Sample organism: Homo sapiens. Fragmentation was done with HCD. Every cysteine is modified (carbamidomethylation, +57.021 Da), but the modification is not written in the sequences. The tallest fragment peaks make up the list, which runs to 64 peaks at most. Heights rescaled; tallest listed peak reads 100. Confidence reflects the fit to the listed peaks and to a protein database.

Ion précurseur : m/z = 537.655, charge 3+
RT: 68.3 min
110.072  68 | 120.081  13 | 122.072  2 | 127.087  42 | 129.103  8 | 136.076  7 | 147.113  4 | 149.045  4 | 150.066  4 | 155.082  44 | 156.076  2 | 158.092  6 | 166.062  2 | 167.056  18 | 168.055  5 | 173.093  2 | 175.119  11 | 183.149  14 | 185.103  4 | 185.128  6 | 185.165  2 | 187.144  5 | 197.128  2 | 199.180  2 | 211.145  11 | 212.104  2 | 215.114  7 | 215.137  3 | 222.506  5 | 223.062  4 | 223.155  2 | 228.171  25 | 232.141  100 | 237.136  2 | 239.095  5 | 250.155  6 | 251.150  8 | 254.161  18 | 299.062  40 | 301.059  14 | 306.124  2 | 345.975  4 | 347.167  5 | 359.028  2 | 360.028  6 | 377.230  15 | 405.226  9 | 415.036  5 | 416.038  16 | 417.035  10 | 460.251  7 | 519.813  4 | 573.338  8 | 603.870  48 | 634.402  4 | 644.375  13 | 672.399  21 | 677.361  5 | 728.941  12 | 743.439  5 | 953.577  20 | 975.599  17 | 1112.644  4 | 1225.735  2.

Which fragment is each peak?
  175.119 y1 +R
  232.141 y2 +G
  347.167 y3 +D
  460.251 y4 +L
  573.338 y5 +L
  644.375 y6 +A
  743.439 y7 +V
  953.577 y9 +PL
  603.870 y11++ +PR
  672.399 y12++ +H
  728.941 y13++ +L
  155.082 b2 +GP
  405.226 b4 +LH
  519.813 b10++
  158.092 y1-NH3
  215.114 y2-NH3
  250.155 b3-H2O
  127.087 a2
  377.230 a4
  183.149 PL-CO internal
  185.128 AL internal
  211.145 PL internal
  223.155 LH-CO internal
  251.150 LH internal
  254.161 PR internal
  634.402 PRPLVA internal
  110.072 immonium H

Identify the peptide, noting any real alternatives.
GPLHPRPLVALLDGR - secure, 99%